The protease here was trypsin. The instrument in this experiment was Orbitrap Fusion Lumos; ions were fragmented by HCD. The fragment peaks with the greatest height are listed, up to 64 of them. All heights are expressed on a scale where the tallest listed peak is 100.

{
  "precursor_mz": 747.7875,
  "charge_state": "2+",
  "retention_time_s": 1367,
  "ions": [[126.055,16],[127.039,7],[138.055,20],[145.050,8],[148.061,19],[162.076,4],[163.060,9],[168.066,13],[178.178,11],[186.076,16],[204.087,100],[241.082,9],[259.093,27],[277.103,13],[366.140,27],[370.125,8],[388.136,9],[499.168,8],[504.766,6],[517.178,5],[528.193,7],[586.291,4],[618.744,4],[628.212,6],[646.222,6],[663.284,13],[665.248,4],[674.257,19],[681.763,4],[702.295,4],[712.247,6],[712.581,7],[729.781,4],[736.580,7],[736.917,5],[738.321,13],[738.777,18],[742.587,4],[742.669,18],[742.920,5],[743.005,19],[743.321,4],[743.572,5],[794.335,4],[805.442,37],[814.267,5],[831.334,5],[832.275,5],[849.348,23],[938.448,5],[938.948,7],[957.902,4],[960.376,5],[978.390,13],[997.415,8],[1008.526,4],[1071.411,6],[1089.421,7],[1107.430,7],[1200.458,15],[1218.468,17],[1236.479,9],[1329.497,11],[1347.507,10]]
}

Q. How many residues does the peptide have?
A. Length: 12 residues.

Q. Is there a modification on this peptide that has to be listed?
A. No reportable modification.

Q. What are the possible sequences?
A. {"EEEEEGEKEEEE": "confident, 99%"}

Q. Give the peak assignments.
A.
148.061  y1+
241.082  b2-H2O+
259.093  b2+
277.103  y2+
370.125  b3-H2O+
388.136  b3+
499.168  b4-H2O+
517.178  b4+
618.744  y10++
628.212  b5-H2O+
646.222  b5+
663.284  y5+
665.248  b11-H2O++
674.257  b11++
738.777  precursor-H2O++
814.267  b7-H2O+
831.334  y7-H2O+
849.348  y7+
960.376  b8+
978.390  y8+
1071.411  b9-H2O+
1089.421  b9+
1107.430  y9+
1200.458  b10-H2O+
1218.468  b10+
1236.479  y10+
1329.497  b11-H2O+
1347.507  b11+

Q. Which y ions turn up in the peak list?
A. y1, y2, y5, y7, y8, y9 and y10.

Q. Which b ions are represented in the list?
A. b2, b3, b4, b5, b8, b9, b10 and b11.

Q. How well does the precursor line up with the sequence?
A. Expected m/z 747.7837; deviation +5.0 ppm.